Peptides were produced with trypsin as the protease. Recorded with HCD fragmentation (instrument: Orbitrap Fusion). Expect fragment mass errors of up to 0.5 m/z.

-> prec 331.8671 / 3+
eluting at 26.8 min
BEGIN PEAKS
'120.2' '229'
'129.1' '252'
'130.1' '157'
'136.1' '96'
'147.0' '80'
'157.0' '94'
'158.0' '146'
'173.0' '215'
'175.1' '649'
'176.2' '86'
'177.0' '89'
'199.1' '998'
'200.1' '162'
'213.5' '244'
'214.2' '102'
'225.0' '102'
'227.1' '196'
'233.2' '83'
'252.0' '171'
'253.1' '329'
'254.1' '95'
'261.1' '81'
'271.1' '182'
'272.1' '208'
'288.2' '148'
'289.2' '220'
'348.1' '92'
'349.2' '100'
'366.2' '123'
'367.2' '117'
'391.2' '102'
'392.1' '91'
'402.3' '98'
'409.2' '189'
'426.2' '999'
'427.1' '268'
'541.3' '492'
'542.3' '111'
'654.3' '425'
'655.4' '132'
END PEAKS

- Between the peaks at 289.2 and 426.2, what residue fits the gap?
  Peak-to-peak difference 137.0; matches histidine (H), residue mass 137.1.

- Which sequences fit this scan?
  ILLLDHNR, 0.99

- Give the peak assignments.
  175.1 = y1; 289.2 = y2; 426.2 = y3; 541.3 = y4; 654.3 = y5; 158.0 = y1-NH3; 409.2 = y3-NH3; 199.1 = a2; 227.1 = b2 or b4++; 271.1 = y4++ or y2-H2O; 427.1 = y3 isotope; 542.3 = y4 isotope; 655.4 = y5 isotope